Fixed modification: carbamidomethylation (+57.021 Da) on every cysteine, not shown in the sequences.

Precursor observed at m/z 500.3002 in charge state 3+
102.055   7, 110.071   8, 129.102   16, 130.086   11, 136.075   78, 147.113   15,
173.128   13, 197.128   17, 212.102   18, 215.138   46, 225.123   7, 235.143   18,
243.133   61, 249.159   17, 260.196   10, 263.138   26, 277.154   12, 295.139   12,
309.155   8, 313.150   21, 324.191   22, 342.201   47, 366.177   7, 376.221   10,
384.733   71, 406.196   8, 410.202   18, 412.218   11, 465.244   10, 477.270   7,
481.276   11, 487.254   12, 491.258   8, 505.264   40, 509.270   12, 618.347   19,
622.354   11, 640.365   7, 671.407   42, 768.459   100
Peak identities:
y1 +K	147.113
y2 +L	260.196
y6	671.407
y7 +P	768.459
y7++	384.733
b2 +EI	243.133
b3 +V	342.201
b4 +Y	505.264
b5 +I	618.347
y1-H2O	129.102
y1-NH3	130.086
y7-NH3++	376.221
b2-H2O	225.123
b3-H2O	324.191
b4-H2O	487.254
a1	102.055
a2	215.138
a4	477.270
internal PN	212.102
internal VY-CO	235.143
internal YI-CO	249.159
internal VY	263.138
internal YI	277.154
internal PNT-H2O	295.139
internal PPN	309.155
internal PNT	313.150
internal PPNT	410.202
internal PNTV	412.218
internal PPNTV	509.270
internal PPNTVL	622.354
immonium Y	136.075
What it could be:
  EIVYIIPPNTVLK (99%)
Modifications: none; Chemical formula: C72H119N15O19; Calculated monoisotopic mass: 1497.8807 Da; Error: -1.3 ppm; Backbone bonds with an ion: 8 of 12; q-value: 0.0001; Taxon: Brugia malayi; Neutral mass: 1497.879 Da; Order not fixed by the main ion series: E1-I2, P8-V11

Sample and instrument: The specimen is from Brugia malayi. Cleavage enzyme: trypsin. Mass spectrometer used: Q Exactive.